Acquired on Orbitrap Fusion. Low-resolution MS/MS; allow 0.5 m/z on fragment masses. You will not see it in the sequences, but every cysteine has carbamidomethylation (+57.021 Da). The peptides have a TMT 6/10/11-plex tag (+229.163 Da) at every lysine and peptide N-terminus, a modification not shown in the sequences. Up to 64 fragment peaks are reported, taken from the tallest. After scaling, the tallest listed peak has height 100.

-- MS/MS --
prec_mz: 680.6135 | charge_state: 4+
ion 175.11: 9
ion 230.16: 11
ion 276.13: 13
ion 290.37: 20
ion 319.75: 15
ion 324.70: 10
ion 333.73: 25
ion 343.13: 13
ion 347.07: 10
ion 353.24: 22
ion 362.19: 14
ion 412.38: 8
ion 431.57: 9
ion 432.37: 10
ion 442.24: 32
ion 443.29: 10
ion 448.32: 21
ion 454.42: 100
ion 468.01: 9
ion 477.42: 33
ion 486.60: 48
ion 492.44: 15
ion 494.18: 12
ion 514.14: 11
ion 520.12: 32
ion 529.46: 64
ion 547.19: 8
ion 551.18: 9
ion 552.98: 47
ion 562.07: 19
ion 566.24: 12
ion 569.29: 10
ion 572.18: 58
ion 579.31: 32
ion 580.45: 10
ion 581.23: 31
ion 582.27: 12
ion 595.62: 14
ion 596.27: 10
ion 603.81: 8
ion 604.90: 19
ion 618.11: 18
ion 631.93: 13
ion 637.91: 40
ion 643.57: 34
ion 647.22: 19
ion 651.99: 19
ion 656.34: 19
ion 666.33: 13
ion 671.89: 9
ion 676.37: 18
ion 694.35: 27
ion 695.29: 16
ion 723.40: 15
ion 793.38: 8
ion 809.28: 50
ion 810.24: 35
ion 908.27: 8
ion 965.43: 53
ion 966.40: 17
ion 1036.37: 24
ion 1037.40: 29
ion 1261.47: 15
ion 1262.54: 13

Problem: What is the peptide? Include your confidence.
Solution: LVHSGPGKGS[+79.9663]PQAGVDLSFATR, 99%

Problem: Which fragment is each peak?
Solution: 175.11 is y1, 276.13 is y2, 347.07 is y3, 494.18 is y4, 581.23 is y5, 694.35 is y6, 809.28 is y7, 908.27 is y8, 965.43 is y9, 1036.37 is y10, 1261.47 is y12, 343.13 is b1, 442.24 is b2, 579.31 is b3, 290.37 is b3++, 666.33 is b4, 333.73 is b4++, 723.40 is b5, 362.19 is b5++, 618.11 is b8++, 637.91 is b15+++, 486.60 is b11-H3PO4+++, 529.46 is b12-H3PO4+++, 552.98 is b13-H3PO4+++, 572.18 is b14-H3PO4+++, 643.57 is b16-H3PO4+++, 793.38 is b12-H3PO4++ or y21+++, 656.34 is parent-H3PO4++++, 443.29 is b2 M+1, 580.45 is b3 M+1, 582.27 is y5 M+1, 695.29 is y6 M+1, 966.40 is y9 M+1, 1262.54 is y12 M+1

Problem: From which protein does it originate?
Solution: Beta-1-syntrophin (SNTB1, Q13884), residues 380 to 401.

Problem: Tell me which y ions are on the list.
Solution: y1, y2, y3, y4, y5, y6, y7, y8, y9, y10 and y12.